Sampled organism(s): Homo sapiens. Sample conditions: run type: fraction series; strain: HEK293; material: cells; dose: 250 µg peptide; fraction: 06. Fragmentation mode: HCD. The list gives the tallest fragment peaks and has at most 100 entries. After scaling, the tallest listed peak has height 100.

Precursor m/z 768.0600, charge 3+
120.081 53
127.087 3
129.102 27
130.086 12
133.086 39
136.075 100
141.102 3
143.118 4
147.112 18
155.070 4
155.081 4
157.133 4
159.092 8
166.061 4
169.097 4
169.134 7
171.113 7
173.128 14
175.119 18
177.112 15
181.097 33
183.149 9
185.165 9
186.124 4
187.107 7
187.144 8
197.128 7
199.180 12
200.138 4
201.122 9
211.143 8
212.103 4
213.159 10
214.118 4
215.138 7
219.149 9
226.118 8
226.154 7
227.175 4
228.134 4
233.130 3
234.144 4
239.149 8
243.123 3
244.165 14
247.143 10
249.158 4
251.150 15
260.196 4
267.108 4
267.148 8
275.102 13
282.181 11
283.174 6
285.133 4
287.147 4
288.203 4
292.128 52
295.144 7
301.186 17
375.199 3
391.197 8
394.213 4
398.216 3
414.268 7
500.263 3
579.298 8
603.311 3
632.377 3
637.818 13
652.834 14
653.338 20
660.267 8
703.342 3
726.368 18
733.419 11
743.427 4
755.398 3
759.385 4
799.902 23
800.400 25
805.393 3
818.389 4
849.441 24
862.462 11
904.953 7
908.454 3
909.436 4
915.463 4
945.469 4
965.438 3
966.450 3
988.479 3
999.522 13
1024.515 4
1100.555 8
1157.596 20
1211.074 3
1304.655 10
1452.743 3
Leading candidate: ANKYQVFFFGTHETAFLGPK
Conf.: 0.99
Formula: C111H156N26O28 | Precursor mass error: -0.0 ppm | Intensity explained: 48% | Protein's organism: Homo sapiens | Measured neutral mass: 2301.158 Da
Fragment assignments: 120.08 imm. F | 129.10 y_1-H2O | 130.09 y_1-NH3 | 136.08 imm. Y | 147.11 y_1 | 226.15 y_2-H2O | 244.17 y_2 | 283.17 y_3-H2O | 301.19 y_3 | 375.20 int(QVF) | 391.20 int(YQV) | 394.21 int(VFF) | 414.27 y_4 | 500.26 y_9 2+ | 579.30 y_11 2+ | 632.38 y_6 | 652.83 y_12 2+ | 653.34 y_12 2+ iso1 | 726.37 y_13 2+ | 733.42 y_7 | 799.90 y_14 2+ | 800.40 y_14 2+ iso1 | 849.44 y_15 2+ | 862.46 y_8 | 904.95 y_16-NH3 2+ | 999.52 y_9 | 1100.56 y_10 | 1157.60 y_11 | 1304.66 y_12